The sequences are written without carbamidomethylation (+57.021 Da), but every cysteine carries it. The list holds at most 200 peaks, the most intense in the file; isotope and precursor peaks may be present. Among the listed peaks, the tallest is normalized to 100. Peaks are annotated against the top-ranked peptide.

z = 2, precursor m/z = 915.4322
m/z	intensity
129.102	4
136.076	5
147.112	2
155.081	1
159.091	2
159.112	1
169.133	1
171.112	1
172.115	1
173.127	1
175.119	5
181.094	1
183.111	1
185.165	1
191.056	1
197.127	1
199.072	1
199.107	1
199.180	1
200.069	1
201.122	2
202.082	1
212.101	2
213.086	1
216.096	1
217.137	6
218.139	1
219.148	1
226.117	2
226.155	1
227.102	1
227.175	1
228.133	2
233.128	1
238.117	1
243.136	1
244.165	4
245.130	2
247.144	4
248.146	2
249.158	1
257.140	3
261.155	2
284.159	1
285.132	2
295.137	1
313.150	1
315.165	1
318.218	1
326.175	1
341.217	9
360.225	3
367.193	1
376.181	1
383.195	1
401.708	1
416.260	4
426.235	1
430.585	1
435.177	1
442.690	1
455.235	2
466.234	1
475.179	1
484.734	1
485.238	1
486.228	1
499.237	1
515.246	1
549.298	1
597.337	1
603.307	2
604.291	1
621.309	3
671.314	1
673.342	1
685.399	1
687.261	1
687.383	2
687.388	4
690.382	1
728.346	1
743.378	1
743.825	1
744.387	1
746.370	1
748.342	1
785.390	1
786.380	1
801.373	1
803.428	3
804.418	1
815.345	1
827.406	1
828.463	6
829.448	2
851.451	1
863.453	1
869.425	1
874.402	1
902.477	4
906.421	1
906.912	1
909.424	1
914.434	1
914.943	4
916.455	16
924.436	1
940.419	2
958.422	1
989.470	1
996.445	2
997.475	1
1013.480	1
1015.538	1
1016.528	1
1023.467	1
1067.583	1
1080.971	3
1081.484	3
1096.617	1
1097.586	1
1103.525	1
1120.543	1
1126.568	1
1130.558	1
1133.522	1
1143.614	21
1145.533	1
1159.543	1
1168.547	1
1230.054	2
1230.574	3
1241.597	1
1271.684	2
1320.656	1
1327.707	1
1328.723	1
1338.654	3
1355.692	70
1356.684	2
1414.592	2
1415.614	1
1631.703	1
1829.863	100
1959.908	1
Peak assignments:
| m/z | ion |
|---|---|
| 175.119 | y1 +R |
| 416.260 | y3 +QL |
| 687.388 | y5 +RD |
| 466.234 | y7²⁺ +ED |
| 1143.614 | y9 +LV |
| 1355.692 | y11 +PD |
| 786.380 | y13²⁺ +TD |
| 475.179 | b4 |
| 687.261 | b6 +PD |
| 785.390 | y6-NH3 |
| 1241.597 | y10-NH3 |
| 621.309 | y10-NH3²⁺ |
| 1338.654 | y11-NH3 |
| 906.421 | prec-H2O²⁺ |
| 1829.863 | prec |
| 1356.684 | y11 M+1 |
Leading candidate: (-17.03)-QFTDPDLVEDRDQLR
Reliability: fairly high, 90%
Modified residues: cyclisation to pyroglutamate on the N-terminus
Chemical formula: C78H120N22O29
Calculated monoisotopic mass: 1828.8592 Da
Intensity explained: 54%
Protein match: V-type proton ATPase subunit H (SMACR_04272, A0A8S9A232)

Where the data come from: The biological source of the sample is Sordaria macrospora. Sample details: material: mycelium; medium: biomalt maize medium (BMM), liquid; time: 3 days growth; extract: anti-TagRFP-T pulldown, in-gel tryptic digest. Protease: trypsin. Measurements were performed with Q Exactive HF as the instrument. Fragments with a clear isotope pattern were recalculated as singly charged ions.